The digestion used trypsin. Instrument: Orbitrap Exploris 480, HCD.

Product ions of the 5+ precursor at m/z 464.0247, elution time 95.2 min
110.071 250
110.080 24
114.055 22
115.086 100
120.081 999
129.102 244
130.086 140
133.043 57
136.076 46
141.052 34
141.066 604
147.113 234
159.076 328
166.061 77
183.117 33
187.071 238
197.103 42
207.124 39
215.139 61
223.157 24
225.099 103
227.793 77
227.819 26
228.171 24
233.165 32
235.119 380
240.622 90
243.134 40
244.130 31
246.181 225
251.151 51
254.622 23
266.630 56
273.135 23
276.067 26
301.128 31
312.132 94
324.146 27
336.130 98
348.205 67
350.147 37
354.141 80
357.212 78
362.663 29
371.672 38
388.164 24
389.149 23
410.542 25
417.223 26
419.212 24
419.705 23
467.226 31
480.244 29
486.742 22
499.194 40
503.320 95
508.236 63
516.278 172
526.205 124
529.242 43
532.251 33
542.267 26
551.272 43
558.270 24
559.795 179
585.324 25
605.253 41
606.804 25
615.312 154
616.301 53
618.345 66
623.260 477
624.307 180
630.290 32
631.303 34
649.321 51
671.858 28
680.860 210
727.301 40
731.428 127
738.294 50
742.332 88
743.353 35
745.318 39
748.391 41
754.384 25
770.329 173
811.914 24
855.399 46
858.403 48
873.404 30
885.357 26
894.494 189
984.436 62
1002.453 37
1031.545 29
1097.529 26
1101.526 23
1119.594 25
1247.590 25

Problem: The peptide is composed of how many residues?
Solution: A total of 19 residues.

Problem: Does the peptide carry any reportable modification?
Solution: Yes, it carries carbamidomethylation on C6.

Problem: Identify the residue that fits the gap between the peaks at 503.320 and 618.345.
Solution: gap=115.025; residue=aspartate (D); residue mass=115.027

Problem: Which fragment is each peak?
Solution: 110.07 (immonium H) | 120.08 (immonium F) | 129.10 (y1-H2O) | 130.09 (y1-NH3) | 133.04 (immonium C(cam)) | 136.08 (immonium Y) | 147.11 (y1) | 159.08 (a2) | 187.07 (b2) | 197.10 (internal SH-CO) | 207.12 (internal PH-CO) | 215.14 (internal LE-CO) | 223.16 (internal HL-CO) | 225.10 (internal SH) | 228.17 (y2-H2O) | 235.12 (internal PH) | 243.13 (internal LE) | 244.13 (internal DK) | 246.18 (y2) | 251.15 (internal HL) | 273.14 (internal HY-CO) | 276.07 (internal C(+57.02)D) | 301.13 (internal HY) | 336.13 (internal ESH-H2O) | 348.21 (internal PHL) | 350.15 (internal DPH) | 354.14 (internal ESH) | 357.21 (y3-H2O) | 388.16 (internal SHY) | 389.15 (internal LC(+57.02)D) | 467.23 (internal LESH) | 503.32 (y4) | 508.24 (internal PHLC(+57.02)) | 516.28 (y8(2+)) | 526.21 (internal HLC(+57.02)D) | 529.24 (internal HYLD) | 559.80 (y9(2+)) | 615.31 (y10-H2O(2+)) | 618.35 (y5) | 623.26 (internal PHLC(+57.02)D) | 671.86 (y11-H2O(2+)) | 680.86 (y11(2+)) | 731.43 (y6) | 754.38 (y12(2+)) | 770.33 (internal PHLC(+57.02)DF) | 811.91 (y13(2+)) | 894.49 (y7) | 1031.55 (y8)

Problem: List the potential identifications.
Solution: ADPHLC(+57.02)DFLESHYLDKEVK (confidence 0.99)

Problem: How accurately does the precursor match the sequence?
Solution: The theoretical m/z is 464.0251, which gives an error of -0.9 ppm.

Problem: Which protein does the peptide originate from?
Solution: Ferritin (Q3UL79), residues 122 to 140; number of other genes with the same peptide: 3.

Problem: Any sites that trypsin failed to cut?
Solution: 1 missed: after K16.